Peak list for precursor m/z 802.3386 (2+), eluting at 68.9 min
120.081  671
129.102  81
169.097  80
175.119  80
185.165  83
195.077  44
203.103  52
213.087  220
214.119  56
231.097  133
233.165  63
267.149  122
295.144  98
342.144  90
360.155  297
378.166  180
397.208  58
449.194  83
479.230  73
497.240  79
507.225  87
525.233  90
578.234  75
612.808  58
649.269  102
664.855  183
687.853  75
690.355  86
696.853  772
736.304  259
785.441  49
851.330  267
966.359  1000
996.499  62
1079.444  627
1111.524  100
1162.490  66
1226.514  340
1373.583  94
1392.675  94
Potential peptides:
1. ETFFIDDSAENC[Carbamidomethyl]R (confident)
Mods: carbamidomethylation on C12
Monoisotopic mass: 1602.6620 Da
Error: +0.4 ppm
Bonds covered: 10 of 12
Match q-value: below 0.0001
Precursor neutral mass: 1602.663 Da
Order not shown by the fragments: E1-T2, N11-C12
Assigned peaks: 175.119 = y(1), 449.194 = y(3), 578.234 = y(4), 649.269 = y(5), 736.304 = y(6), 851.330 = y(7), 966.359 = y(8), 1079.444 = y(9), 1226.514 = y(10), 1373.583 = y(11), 231.097 = b(2), 378.166 = b(3), 525.233 = b(4), 213.087 = b(2)-H2O, 360.155 = b(3)-H2O, 507.225 = b(4)-H2O, 203.103 = a(2), 497.240 = a(4), 267.149 = internal-FF-CO, 295.144 = internal-FF, 120.081 = imm F

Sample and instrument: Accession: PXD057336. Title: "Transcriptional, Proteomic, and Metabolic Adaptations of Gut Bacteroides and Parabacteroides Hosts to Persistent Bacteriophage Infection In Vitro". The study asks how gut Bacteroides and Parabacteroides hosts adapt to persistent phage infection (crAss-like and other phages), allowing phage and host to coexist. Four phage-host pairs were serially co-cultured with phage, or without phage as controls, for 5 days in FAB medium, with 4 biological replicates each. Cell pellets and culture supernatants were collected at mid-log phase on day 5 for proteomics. Proteolytic enzyme: trypsin. Fragment spectra were generated by HCD and measured on Orbitrap Exploris 480.